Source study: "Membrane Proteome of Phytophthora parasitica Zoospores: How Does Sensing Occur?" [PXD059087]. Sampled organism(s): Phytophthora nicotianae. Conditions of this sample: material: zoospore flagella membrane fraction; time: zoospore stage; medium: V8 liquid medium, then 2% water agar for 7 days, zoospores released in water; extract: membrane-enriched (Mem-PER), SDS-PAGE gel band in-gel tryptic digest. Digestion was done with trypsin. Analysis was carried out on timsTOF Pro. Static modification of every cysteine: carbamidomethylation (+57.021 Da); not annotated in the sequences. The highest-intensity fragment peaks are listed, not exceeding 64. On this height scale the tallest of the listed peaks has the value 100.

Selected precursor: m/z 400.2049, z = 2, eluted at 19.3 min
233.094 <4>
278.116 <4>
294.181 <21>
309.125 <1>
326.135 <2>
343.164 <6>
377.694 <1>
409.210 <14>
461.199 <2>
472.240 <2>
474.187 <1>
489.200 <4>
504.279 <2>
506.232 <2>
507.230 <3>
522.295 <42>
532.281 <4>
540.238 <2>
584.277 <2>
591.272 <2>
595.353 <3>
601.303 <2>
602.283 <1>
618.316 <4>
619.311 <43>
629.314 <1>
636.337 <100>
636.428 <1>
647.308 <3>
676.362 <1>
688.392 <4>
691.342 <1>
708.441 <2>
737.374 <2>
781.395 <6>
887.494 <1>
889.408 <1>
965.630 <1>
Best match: YGGLDFK (highly likely, 90%)
Modified residues: none
Formula: C38H54N8O11
Calculated monoisotopic mass: 798.3912 Da
Measured neutral mass: 798.395 Da
Termini: one end was not made by the enzyme
Order taken from the database: F6-K7
Annotation:
- y2, 294.181
- y3, 409.210
- y4, 522.295
- y6, 636.337
- b3, 278.116
- b5, 506.232
- y4-18, 504.279
- y6-18, 618.316
- y6-17, 619.311
- GGLD internal, 343.164